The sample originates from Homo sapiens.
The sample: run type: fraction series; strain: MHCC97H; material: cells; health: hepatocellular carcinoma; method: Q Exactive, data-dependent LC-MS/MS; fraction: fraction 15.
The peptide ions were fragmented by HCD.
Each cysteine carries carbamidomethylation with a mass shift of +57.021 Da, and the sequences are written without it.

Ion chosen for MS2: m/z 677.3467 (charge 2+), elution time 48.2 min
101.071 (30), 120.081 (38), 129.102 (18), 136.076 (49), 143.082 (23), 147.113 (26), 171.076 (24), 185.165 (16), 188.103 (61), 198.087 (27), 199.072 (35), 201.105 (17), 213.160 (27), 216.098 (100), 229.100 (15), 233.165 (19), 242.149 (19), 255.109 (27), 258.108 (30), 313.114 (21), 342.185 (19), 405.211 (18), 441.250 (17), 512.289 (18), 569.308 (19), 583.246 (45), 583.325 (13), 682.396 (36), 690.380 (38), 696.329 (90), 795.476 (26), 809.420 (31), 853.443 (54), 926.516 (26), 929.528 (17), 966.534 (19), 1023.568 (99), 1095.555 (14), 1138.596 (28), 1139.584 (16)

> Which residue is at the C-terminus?
K, lysine.

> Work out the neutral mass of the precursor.
From (m/z − 1.00728) × 2 we get 1352.679 Da.

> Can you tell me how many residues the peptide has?
Peptide length = 11 residues.

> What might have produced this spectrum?
NTDPMLLQFFK
Chance of being right: 99%

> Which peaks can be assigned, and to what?
b2 216.098; y8 1023.568; a2 188.103; immonium F 120.081; y5 682.396; b2-NH3 199.072; immonium Q 101.071; y9 1138.596; b2-H2O 198.087; y7 926.516; y6 795.476; y1 147.113; b3-H2O 313.114; int. LQ 242.149; int. PML 342.185; y4 569.308; y8++ 512.289; y1-H2O 129.102; int. PM-CO 201.105; y3 441.250; int. PM 229.100; int. PMLLQ 583.325

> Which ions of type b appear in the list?
b2.

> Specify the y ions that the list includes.
y1, y3, y4, y5, y6, y7, y8 and y9.

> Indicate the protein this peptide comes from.
Ubiquitin carboxyl-terminal hydrolase 7 (USP7, Q93009), residues 831 to 841.

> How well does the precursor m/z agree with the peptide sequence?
-0.7 ppm, based on a calculated m/z of 677.3472.